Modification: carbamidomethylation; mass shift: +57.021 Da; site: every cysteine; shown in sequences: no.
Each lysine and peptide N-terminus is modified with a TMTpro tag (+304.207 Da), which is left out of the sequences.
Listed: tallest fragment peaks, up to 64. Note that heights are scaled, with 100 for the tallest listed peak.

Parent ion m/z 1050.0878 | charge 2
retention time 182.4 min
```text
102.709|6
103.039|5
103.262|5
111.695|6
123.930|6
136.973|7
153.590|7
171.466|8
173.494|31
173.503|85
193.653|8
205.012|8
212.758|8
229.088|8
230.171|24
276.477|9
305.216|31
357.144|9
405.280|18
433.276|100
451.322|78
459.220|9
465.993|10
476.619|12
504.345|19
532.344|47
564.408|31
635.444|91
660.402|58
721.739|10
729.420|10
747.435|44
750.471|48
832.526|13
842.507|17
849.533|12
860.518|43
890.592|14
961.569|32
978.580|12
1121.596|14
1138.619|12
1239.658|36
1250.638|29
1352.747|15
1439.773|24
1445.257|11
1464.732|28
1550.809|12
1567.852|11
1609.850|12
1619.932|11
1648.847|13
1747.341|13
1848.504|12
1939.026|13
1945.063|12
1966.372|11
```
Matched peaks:
- tag ion, 305.216
- a1+, 405.280
- b1+, 433.276
- y1+, 451.322
- a2+, 504.345
- b2+, 532.344
- y2+, 564.408
- y3+, 635.444
- b3+, 660.402
- b4-H2O+, 729.420
- b4+, 747.435
- y4+, 750.471
- y5-NH3+, 832.526
- b5-H2O+, 842.507
- y5+, 849.533
- b5+, 860.518
- b6+, 961.569
- y6+, 978.580
- b7+, 1121.596
- y7+, 1138.619
- y8+, 1239.658
- b8+, 1250.638
- y9+, 1352.747
- y10+, 1439.773
- b10+, 1464.732
- y11-NH3+, 1550.809
- y11+, 1567.852
- b12+, 1648.847
Potential peptides:
1. QVQSLTCEVDALK | confident, 99%
Modified residues: only the fixed ones
Molecular formula: C78[13C]14H157N19[15N]4O29S
Calculated monoisotopic mass: 2098.1589 Da
Error: +1.0 ppm
Bond coverage: 12 of 12
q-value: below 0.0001
Source protein: Vimentin (Vim, P20152)
Residues: 322-334
Neutral mass: 2098.161 Da

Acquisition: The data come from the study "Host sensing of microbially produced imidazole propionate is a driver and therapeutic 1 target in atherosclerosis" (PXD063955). The material is from Mus musculus. Peptides were generated by digestion with trypsin. How were the spectra acquired? On Orbitrap Fusion, using HCD.